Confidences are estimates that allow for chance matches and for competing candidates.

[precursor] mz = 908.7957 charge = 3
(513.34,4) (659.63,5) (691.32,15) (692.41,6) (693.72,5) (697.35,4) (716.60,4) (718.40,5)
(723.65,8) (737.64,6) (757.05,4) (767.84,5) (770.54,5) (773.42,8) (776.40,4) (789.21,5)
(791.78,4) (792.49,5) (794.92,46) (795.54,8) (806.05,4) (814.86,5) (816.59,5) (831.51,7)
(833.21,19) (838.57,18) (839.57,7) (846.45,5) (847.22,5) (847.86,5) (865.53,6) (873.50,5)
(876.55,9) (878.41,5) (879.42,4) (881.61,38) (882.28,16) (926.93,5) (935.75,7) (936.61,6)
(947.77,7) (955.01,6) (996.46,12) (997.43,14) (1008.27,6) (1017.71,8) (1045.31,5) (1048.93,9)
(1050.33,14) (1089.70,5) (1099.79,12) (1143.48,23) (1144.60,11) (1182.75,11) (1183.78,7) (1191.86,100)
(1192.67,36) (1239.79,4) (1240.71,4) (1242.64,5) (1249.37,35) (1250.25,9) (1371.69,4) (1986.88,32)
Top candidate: NLDPSVNDEKLKEVFSAFGEVTSAK
Confidence in the match: 0.90
Other contenders: -
Modifications: none
Formula: C120H190N30O42
Bond coverage: 10 of 24
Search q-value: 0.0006
Protein match: Polyadenylate-binding protein (TCDM_00069, V5DUJ1)
Neutral mass: 2723.365 Da
Order taken from the database: N1-L2, P4-S5, N7-K12, S16-A17, G19-K25
Peaks accounted for:
  691.32 y7
  838.57 y8
  996.46 y10
  1143.48 y11
  1242.64 y12
  1371.69 y13
  1050.33 y19++
  1099.79 y20++
  1191.86 y22++
  794.92 y22+++
  1249.37 y23++
  833.21 y23+++
  1017.71 b18++
  1182.75 y22-H2O++
  692.41 y7 13C
  839.57 y8 13C
  1144.60 y11 13C

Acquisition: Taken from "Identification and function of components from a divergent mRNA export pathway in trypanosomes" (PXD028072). The sample material stems from Trypanosoma cruzi Dm28c. Sample conditions: strain: Dm28c; treatment: pull-down bait TcSub2. enzyme=trypsin. The mass spectrometer used for acquisition was LTQ Orbitrap XL ETD. Fragment tolerance: 0.5 m/z.